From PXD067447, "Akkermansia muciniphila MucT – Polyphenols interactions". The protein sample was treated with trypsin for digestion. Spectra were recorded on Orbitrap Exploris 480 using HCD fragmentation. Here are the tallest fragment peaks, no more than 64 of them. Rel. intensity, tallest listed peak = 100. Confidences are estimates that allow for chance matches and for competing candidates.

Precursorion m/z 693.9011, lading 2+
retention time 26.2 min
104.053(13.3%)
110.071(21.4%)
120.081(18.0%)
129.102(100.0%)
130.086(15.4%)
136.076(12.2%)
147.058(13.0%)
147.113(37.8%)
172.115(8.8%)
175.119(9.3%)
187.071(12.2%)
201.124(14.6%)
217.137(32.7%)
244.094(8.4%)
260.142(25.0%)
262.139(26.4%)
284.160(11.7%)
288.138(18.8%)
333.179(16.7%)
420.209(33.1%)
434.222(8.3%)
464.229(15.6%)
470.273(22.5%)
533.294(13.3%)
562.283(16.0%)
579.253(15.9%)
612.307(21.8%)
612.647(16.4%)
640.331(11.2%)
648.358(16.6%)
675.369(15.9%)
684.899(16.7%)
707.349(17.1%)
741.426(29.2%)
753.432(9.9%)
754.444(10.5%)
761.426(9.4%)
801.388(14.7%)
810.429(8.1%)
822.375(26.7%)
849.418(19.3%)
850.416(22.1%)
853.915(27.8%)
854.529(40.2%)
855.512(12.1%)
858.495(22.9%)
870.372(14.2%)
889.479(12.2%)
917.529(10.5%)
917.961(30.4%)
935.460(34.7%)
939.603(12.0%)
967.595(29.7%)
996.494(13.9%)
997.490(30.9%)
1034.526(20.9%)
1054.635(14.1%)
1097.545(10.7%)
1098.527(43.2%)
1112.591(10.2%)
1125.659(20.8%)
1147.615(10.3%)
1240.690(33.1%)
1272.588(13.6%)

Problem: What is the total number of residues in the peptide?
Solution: 13 residues in total.

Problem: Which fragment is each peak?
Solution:
* 147.113 = y1
* 262.139 = y2
* 333.179 = y3
* 420.209 = y4
* 533.294 = y5
* 917.529 = y9
* 470.273 = b4
* 741.426 = b7
* 967.595 = b9
* 1054.635 = b10
* 1125.659 = b11
* 1240.690 = b12
* 129.102 = y1-H2O
* 130.086 = y1-NH3
* 939.603 = a9
* 684.899 = prec-H2O 2+

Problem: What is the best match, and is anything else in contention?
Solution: VRVDGTLLLSADK, probability 0.99
Looks chimeric with: MIKGEGQGMLVLDKDMSAR [z=3] - y1 175.119, y4 464.229, y5 579.253, y6 707.349, b8 801.388, y7 822.375, y8 935.460, y9 1034.526, y10 1147.615